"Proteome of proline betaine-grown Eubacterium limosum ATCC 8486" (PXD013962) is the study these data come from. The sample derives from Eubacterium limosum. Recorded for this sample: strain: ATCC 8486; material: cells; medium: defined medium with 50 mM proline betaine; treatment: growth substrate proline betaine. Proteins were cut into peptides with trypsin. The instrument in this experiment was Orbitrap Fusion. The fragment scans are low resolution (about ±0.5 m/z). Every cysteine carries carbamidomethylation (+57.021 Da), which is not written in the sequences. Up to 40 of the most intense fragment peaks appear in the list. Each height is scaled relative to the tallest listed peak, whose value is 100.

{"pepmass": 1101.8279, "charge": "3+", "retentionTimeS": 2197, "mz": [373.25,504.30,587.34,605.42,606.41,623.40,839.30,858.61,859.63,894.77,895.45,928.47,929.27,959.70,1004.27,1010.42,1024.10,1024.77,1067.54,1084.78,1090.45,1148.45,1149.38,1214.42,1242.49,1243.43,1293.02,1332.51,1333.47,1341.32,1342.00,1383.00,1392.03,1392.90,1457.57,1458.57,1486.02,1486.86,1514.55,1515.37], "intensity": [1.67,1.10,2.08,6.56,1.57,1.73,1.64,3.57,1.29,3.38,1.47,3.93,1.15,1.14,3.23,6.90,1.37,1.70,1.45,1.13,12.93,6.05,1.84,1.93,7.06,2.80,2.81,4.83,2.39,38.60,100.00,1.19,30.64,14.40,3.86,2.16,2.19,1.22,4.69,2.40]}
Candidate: EFGGMTPTGMTFGELASMTGGGVQTPGFMGHGR - high, 90%
Modifications: none | Formula: C141H215N39O45S4 | Theoretical neutral mass: 3302.4617 Da | Measured neutral mass: 3302.462 Da | Residues whose order the peaks leave open: E1-F2, G9-M10, T11-R33
Ion assignments:
mz,ion
1148.45,y23++
1242.49,y25++
1293.02,y26++
1341.32,y27++
1392.03,y28++
1457.57,y29++
1486.02,y30++
1514.55,y31++